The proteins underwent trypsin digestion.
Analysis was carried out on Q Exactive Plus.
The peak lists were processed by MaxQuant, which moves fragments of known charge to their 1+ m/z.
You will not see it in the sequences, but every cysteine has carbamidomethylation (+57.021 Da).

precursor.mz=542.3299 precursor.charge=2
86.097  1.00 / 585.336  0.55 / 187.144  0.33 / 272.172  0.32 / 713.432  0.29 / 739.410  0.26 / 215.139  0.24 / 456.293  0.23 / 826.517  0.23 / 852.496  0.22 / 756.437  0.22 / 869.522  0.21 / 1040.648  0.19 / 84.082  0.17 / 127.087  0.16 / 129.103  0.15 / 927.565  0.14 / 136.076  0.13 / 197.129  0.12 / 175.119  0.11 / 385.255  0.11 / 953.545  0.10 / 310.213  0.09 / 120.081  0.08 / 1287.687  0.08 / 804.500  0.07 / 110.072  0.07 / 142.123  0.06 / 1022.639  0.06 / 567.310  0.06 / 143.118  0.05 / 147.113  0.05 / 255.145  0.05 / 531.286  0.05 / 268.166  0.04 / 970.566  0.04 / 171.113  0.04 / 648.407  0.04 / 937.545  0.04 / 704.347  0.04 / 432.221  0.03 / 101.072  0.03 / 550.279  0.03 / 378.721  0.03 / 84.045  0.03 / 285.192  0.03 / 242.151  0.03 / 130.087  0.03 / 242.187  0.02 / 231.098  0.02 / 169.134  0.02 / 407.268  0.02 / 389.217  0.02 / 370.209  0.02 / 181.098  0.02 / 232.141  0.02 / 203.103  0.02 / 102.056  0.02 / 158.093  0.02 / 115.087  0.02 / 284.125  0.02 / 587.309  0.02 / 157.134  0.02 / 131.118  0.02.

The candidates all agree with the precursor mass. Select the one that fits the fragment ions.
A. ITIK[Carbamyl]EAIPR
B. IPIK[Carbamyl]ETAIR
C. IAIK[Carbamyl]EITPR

The answer is ITIK[Carbamyl]EAIPR, option A. Matches among the b and y ions: 10 for A, 2 for B and 3 for C.

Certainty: good
What each peak is:
ion	m/z
y1	175.119
y2	272.172
y3	385.255
y4	456.293
y5	585.336
y6	756.437
y6^2	378.721
y7	869.522
y8	970.566
b2	215.139
y1-NH3	158.093
y2-NH3	255.145
y6-NH3	739.410
y6-NH3^2	370.209
y7-NH3	852.496
y8-NH3	953.545
b2-H2O	197.129
b3-H2O	310.213
a2	187.144
int IK[Carbamyl]	285.192
immonium E-H2O	84.045
immonium L/I	86.097
immonium E	102.056